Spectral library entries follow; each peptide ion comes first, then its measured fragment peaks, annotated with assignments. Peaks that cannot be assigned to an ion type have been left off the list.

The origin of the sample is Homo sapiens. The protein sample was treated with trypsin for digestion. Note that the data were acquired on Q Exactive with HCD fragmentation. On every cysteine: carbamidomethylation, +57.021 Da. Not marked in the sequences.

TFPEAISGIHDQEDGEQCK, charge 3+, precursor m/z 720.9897
101.071 12 immonium Q
110.072 12 immonium H
120.081 15 immonium F
129.102 67 y1-H2O
133.043 6 immonium C(cam)
147.113 11 y1
199.108 33 int. PE-CO
221.128 100 a2
227.103 39 int. PE
249.124 16 b2
298.140 33 int. PEA
307.143 21 y2
411.222 12 int. PEAI
555.277 8 int. PEAISG
621.265 22 y5
623.242 17 y10++
638.282 74 y17+++
708.296 9 y12++
736.290 9 y6
751.811 46 y13++
808.354 22 y14++
835.362 6 y15-NH3++
843.872 65 y15++
865.332 8 y7
899.382 9 y16-H2O++
899.888 13 y16-NH3++
908.393 34 y16++
948.408 8 y17-NH3++
956.919 47 y17++
976.372 6 y8-NH3
993.394 7 y8
1108.417 19 y9
1245.477 26 y10
1415.590 6 y12
1502.614 12 y13
Match confidence: confident

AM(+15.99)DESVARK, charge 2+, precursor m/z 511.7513
129.102 13 y1-H2O
147.113 18 y1
155.082 19 b2-CH4SO
219.080 14 b2
270.108 9 b3-CH4SO
334.105 9 b3
476.233 11 y8++
479.751 63 precursor-CH4SO++
560.349 34 y5
689.392 29 y6
804.419 100 y7
Match confidence: confident

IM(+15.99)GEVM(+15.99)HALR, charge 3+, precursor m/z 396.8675
102.055 8 immonium E
110.071 44 immonium H
158.092 9 y1-NH3
175.119 46 y1
197.128 22 b2-CH4SO
248.653 28 y4++
261.126 13 b2
286.139 11 int. GEV
288.203 32 y2
290.171 23 y5-CH4SO++
322.169 11 y5++
334.106 32 int. M(+15.99)GE
339.706 21 y6-CH4SO++
359.240 67 y3
371.704 23 y6++
427.221 7 y7-H2O++
432.738 37 y8-CH4SO++
433.175 8 int. M(+15.99)GEV
464.736 36 y8++
482.261 6 b5-CH4SO
496.298 100 y4
506.255 47 y9-CH4SO++
538.255 14 y9++
579.335 83 y5-CH4SO
643.334 35 y5
678.403 46 y6-CH4SO
742.401 22 y6
807.444 10 y7-CH4SO
864.466 16 y8-CH4SO
928.465 10 y8
Match confidence: confident

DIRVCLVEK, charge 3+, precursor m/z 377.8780
102.055 9 immonium E
112.087 5 immonium R-NH3
129.102 41 y1-H2O
130.086 29 y1-NH3
133.043 23 immonium C(cam)
147.113 42 y1
185.165 6 int. LV-CO
193.113 6 b3++
201.123 100 a2
213.160 5 int. LV
229.118 11 b2
246.127 7 int. CL-CO
258.145 47 y2-H2O
270.192 3 int. IR
274.122 6 int. CL
276.155 30 y2
373.190 5 int. VCL
375.223 33 y3
385.219 28 b3
416.207 8 int. RVC
452.257 48 y7++
456.292 8 a4
484.288 14 b4
488.308 20 y4
508.799 5 y8++
529.290 17 int. IRVC
616.323 5 a5
631.309 4 y5-NH3
644.318 21 b5
648.336 8 y5
729.406 14 a6
747.406 4 y6
757.401 20 b6
Match confidence: confident